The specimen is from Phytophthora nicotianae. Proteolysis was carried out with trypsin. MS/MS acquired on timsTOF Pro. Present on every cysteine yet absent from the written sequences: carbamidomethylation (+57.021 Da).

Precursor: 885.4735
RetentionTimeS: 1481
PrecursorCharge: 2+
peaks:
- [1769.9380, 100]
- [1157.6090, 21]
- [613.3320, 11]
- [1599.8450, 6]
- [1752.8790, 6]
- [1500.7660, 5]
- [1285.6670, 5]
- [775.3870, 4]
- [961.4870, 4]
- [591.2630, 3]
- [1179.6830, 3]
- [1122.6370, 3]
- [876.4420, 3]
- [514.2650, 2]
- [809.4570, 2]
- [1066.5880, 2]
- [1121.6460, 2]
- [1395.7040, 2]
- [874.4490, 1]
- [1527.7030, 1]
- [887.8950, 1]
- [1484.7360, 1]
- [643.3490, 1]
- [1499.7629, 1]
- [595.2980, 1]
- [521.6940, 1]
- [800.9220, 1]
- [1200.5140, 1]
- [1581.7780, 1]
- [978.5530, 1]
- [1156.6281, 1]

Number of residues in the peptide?
Residue count: 17.

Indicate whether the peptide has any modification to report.
Yes. To report: deamidation on Q16.

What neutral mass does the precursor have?
1768.932 Da, obtained as 2 × (m/z − 1.00728).

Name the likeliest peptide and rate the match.
VAVSQQPVSVAIEADQ[Deamidated]K
Confidence: probable, 95%
Close rivals: none found

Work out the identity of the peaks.
591.2630 = y5; 613.3320 = b6; 775.3870 = y7; 809.4570 = b8; 874.4490 = y8; 961.4870 = y9; 1066.5880 = b11; 1157.6090 = y11; 1179.6830 = b12; 1285.6670 = y12; 1395.7040 = y13-H2O; 1500.7660 = y14; 1599.8450 = y15; 1769.9380 = p

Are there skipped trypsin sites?
No site was missed.

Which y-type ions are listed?
y5, y7, y8, y9, y11, y12, y14 and y15.

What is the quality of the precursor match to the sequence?
Calc. m/z 885.4676, error +6.6 ppm.

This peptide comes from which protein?
Peptidase C1A papain C-terminal domain-containing protein (L917_10703, W2KZW9), residues 239 to 255 (other genes whose proteins hold it: 4).